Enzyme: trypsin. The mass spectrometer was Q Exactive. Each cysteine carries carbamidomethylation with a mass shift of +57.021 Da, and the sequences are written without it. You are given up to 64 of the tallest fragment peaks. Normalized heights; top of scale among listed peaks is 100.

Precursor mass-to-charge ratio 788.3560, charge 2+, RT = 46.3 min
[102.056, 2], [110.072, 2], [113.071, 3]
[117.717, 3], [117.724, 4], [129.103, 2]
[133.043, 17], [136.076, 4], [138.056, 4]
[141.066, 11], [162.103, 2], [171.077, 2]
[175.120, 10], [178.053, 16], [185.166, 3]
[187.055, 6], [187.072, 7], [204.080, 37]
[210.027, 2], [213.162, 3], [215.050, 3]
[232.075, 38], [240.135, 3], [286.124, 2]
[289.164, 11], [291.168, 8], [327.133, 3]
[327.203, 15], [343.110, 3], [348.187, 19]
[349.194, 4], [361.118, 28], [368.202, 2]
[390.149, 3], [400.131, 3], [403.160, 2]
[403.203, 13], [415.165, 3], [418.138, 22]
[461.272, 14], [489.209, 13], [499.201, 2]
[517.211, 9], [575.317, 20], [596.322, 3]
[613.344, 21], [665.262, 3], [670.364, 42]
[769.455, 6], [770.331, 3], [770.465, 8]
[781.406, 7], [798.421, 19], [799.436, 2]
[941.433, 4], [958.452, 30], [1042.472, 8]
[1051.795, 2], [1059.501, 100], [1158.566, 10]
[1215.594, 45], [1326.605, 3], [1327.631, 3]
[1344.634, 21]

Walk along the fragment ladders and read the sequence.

The precursor m/z of 788.3560 at charge 2+ translates to a neutral mass of 1574.697 Da.

y series (read from the C-terminus; start 19.018, water plus a proton):
y1 175.120: +156.102 = R
y2 289.164: +114.044 = N
y3 403.203: +114.039 = N
y5 613.344: +210.141 = a gap consistent with L/I + P
y6 670.364: +57.020 = G
y7 798.421: +128.057 = Q
y8 958.452: +160.031 = C(+57.02)
y9 1059.501: +101.049 = T
y10 1158.566: +99.065 = V
y11 1215.594: +57.028 = G
y12 1344.634: +129.040 = E
Step from the last y ion to MH+: 231.07 = a gap consistent with A + C(+57.02)

Start at 1.007 (a proton) and follow the b series from the N-terminus:
b2 232.075: +231.068 = a gap consistent with A + C(+57.02)
b3 361.118: +129.043 = E
b4 418.138: +57.020 = G
b5 517.211: +99.073 = V

Together the steps give [231.068 Da]EGVTCQG[210.141 Da]NNR, with each open stretch written as its mass.

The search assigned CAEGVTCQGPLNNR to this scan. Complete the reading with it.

C(+57.02)A accounts for the 231.068 gap (calc. 231.068).
PL accounts for the 210.141 gap (calc. 210.137).
The peptide's calculated mass is 1574.693 Da.

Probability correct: 0.99
Matched peaks:
mz,ion
102.056,immonium E
133.043,a1
175.120,y1
187.072,int EG
204.080,a2
232.075,b2
289.164,y2
343.110,b3-H2O
361.118,b3
400.131,b4-H2O
403.203,y3
418.138,b4
489.209,a5
499.201,b5-H2O
517.211,b5
596.322,y5-NH3
613.344,y5
670.364,y6
781.406,y7-NH3
798.421,y7
941.433,y8-NH3
958.452,y8
1042.472,y9-NH3
1059.501,y9
1158.566,y10
1215.594,y11
1326.605,y12-H2O
1344.634,y12